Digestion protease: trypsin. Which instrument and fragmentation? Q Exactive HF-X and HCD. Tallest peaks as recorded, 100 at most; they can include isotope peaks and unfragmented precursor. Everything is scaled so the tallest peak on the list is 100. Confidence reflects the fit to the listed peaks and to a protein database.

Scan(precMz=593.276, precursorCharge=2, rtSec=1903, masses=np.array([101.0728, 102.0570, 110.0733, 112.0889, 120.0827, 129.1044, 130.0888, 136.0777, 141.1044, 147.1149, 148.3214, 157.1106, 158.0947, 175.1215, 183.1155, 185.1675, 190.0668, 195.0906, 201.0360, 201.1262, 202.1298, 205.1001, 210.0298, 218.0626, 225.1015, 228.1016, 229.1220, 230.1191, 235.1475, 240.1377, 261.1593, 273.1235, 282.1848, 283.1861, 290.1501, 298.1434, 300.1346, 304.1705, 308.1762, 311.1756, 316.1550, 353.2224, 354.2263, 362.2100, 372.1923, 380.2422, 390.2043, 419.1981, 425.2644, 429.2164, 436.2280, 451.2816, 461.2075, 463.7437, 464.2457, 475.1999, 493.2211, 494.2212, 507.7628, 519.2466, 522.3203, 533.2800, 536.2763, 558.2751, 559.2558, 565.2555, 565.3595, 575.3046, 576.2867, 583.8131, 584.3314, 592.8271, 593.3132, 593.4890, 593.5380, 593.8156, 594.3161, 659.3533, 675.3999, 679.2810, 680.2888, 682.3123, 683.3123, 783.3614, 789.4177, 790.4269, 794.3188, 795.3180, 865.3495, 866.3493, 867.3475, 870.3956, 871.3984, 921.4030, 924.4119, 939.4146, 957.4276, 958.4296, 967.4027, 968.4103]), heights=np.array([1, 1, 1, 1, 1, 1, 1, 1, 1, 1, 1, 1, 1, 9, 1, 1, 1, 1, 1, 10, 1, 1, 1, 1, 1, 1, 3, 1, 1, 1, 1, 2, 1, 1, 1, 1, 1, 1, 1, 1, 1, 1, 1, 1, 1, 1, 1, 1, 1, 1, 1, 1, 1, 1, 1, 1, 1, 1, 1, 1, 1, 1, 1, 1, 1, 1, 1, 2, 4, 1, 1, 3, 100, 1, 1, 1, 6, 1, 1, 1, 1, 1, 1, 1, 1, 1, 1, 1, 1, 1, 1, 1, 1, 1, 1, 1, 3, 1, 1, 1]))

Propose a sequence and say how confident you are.
DLSSTYEENK
Match confidence: 0.99

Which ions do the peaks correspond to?
102.0570 (imm(E)) | 129.1044 (y1-H2O) | 130.0888 (y1-NH3) | 136.0777 (imm(Y)) | 147.1149 (y1) | 201.1262 (a2) | 202.1298 (a2+i) | 229.1220 (b2) | 261.1593 (y2) | 298.1434 (b3-H2O) | 316.1550 (b3) | 372.1923 (y3-H2O) | 390.2043 (y3) | 519.2466 (y4) | 682.3123 (y5) | 683.3123 (y5+i) | 783.3614 (y6) | 870.3956 (y7) | 871.3984 (y7+i) | 939.4146 (y8-H2O) | 957.4276 (y8) | 958.4296 (y8+i)

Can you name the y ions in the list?
y1, y2, y3, y4, y5, y6, y7 and y8.

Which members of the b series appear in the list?
b2 and b3.

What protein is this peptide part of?
Cell shape-determining protein MreC (mreC, A0A1D2KDT8, Brochothrix thermosphacta), residues 68 to 77.

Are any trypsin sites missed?
None present.